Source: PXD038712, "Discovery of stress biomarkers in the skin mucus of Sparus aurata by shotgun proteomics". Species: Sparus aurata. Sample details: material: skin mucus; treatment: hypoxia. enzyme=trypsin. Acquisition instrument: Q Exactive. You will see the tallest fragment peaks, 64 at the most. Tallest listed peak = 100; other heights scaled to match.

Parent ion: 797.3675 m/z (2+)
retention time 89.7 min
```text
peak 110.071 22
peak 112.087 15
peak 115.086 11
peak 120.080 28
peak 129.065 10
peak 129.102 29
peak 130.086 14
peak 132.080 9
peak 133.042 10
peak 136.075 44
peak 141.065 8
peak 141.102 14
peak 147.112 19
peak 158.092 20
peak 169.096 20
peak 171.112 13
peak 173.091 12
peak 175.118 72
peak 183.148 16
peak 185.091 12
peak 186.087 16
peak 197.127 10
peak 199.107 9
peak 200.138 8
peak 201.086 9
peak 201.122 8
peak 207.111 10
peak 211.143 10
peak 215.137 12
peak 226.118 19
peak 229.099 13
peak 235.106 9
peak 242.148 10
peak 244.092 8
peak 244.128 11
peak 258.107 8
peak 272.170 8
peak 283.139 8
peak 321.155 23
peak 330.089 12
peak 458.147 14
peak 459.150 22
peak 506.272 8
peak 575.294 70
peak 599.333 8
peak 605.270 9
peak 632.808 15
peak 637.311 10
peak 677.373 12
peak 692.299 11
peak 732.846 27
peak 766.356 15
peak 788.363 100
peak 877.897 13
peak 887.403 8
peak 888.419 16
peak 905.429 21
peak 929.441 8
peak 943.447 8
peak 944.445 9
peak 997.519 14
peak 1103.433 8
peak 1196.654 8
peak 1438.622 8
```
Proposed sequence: EAEDNIREMLMSR
Estimated probability: 0.90
Other contenders: none
Modifications: none
Monoisotopic mass: 1592.7287 Da
Error: -5.2 ppm
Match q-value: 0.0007
From protein: Prefoldin subunit 1 (PFDN1, A0A671TU49)
Protein's organism: Sparus aurata
Annotated peaks:
788.363,precursor-H2O 2+
175.118,y1
575.294,y9 2+
732.846,y12 2+
905.429,y7-NH3
158.092,y1-NH3
112.087,imm. R-NH3
632.808,y10 2+
766.356,y6
173.091,a2
637.311,y5
201.086,b2
506.272,y4